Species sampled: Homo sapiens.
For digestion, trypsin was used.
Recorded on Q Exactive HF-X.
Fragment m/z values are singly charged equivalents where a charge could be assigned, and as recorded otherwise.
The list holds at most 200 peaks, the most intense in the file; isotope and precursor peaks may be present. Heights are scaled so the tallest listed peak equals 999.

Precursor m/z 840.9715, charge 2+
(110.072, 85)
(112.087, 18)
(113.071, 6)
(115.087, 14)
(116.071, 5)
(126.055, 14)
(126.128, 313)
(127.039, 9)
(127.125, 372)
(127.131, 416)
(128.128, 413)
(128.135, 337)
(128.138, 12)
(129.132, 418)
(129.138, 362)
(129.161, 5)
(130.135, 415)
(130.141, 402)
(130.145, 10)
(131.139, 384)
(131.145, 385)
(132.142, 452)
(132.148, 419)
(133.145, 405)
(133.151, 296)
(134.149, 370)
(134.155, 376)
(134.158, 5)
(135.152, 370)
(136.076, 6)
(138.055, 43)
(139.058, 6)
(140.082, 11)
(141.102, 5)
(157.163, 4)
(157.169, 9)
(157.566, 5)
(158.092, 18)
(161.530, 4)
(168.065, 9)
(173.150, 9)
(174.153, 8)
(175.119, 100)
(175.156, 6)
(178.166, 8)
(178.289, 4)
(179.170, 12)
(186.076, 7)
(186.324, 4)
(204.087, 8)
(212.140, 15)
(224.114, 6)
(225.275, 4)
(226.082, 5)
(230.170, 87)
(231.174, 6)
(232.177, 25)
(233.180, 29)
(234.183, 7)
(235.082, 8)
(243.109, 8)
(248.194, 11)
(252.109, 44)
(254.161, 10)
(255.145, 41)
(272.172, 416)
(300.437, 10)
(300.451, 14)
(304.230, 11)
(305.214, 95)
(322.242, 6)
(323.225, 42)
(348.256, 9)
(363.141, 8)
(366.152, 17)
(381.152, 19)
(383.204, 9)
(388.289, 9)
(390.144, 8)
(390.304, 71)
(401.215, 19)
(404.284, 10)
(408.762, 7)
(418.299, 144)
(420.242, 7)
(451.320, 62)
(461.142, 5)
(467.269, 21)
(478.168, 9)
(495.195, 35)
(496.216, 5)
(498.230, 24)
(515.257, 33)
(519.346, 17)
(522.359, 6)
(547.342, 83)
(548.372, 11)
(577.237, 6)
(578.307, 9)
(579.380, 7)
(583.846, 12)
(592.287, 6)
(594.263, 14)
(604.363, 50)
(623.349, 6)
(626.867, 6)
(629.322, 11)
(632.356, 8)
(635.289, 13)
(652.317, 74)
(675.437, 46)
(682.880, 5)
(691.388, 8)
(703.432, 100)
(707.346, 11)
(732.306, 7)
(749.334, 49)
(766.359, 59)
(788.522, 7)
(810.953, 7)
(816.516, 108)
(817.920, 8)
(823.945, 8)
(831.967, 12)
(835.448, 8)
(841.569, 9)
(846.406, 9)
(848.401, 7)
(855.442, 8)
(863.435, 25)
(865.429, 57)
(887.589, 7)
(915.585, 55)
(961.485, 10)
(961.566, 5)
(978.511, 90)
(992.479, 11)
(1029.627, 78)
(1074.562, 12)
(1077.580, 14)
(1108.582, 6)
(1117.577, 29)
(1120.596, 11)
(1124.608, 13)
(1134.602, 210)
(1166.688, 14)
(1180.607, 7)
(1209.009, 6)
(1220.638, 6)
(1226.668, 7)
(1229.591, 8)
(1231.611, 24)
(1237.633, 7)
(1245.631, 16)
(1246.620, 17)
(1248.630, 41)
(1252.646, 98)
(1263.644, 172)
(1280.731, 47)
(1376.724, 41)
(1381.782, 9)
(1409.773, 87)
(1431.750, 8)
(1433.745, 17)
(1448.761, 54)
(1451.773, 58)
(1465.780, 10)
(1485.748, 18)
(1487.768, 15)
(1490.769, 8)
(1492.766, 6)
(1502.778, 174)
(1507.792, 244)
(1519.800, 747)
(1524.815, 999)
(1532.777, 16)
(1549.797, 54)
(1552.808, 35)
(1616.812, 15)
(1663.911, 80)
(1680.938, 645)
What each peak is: imm H (110.072), imm R-NH3 (112.087), tag reporter (126.128), tag reporter (127.125), tag reporter (127.131), tag reporter (128.128), tag reporter (128.135), tag reporter (128.138), tag reporter (129.132), tag reporter (129.138), tag reporter (130.135), tag reporter (130.141), tag reporter (130.145), tag reporter (131.139), tag reporter (131.145), tag reporter (132.142), tag reporter (132.148), tag reporter (133.145), tag reporter (133.151), tag reporter (134.149), tag reporter (134.155), tag reporter (134.158), tag reporter (135.152), y1-NH3 (158.092), y1 (175.119), y2-H2O (254.161), y2-NH3 (255.145), y2 (272.172), intact tag (305.214), int HNE-H2O (363.141), int NHN (366.152), int HNE (381.152), y3-H2O (383.204), a1 (390.304), y3 (401.215), b1 (418.299), int NHNE (495.195), y4-NH3 (498.230), y4 (515.257), a2 (519.346), b2 (547.342), b8++ (583.846), b3 (604.363), b9-NH3++ (632.356), y5-NH3 (635.289), y5 (652.317), a4 (675.437), b4 (703.432), y6-NH3 (749.334), y6 (766.359), a5 (788.522), b5 (816.516), precursor-H2O++ (831.967), y7-NH3 (848.401), y7 (865.429), a6 (887.589), b6 (915.585), y8-NH3 (961.485), y8 (978.511), b7 (1029.627), y9 (1077.580), y10-NH3 (1117.577), y10 (1134.602), b8 (1166.688), y11-H2O (1245.631), y11-NH3 (1246.620), y11 (1263.644), b9 (1280.731), a10 (1381.782), b10 (1409.773), precursor (1680.938)
Match: [TMTpro]-LEGVLVNHNEPR [confident]
Mods: a TMTpro tag on the N-terminus
Protein: Myopalladin (MYPN, Q86TC9)
Taxon: Homo sapiens